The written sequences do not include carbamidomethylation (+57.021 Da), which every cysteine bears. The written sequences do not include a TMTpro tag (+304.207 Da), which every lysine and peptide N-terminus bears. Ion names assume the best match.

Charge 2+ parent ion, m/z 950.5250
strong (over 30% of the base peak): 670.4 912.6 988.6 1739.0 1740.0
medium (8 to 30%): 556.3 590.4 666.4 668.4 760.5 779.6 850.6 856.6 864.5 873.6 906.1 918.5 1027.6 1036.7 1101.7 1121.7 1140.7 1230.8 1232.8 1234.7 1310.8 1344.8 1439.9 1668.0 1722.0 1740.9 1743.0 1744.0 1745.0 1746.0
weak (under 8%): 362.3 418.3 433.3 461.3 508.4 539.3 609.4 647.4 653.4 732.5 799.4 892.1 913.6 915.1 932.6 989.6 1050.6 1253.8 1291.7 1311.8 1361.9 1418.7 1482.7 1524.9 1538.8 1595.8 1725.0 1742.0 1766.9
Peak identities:
556.3: y5
670.4: y6 +N
799.4: y7 +E
912.6: y8 +I
1027.6: y9 +D
1140.7: y10 +I
1253.8: y11 +L
1310.8: y12 +G
1439.9: y13 +E
362.3: b1 +G
461.3: b2 +V
590.4: b3 +E
647.4: b4 +G
760.5: b5 +L
873.6: b6 +I
988.6: b7 +D
1101.7: b8 +I
1230.8: b9 +E
1344.8: b10 +N
906.1: b14++
539.3: y5-NH3
653.4: y6-NH3
433.3: a2
732.5: a5
856.6: b13++ or b6-NH3
913.6: y8 isotope
989.6: b7 isotope
1311.8: y12 isotope
Ranking:
#1 GVEGLIDIENPNRVA	secure
Mods: only the fixed ones | Elemental formula: C76[13C]7H139N21[15N]2O27 | Monoisotopic mass: 1899.0386 Da | Error: -1.7 ppm | Bonds covered: 11 of 14 | Source protein: 28 kDa heat- and acid-stable phosphoprotein (PDAP1, Q13442) | Position in protein: 76-90 | Species: Homo sapiens | Peptide ends: one end was not made by the enzyme

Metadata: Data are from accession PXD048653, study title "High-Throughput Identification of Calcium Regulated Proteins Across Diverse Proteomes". The sample was prepared from Homo sapiens. Recorded for this sample: strain: HEK293T; material: cell lysate, soluble fraction after heating; treatment: thermal gradient 42-62 °C (PISA); fraction: 2. Digested with trypsin. Instrument: Orbitrap Eclipse; fragmentation: CID. Expect fragment mass errors of up to 0.5 m/z.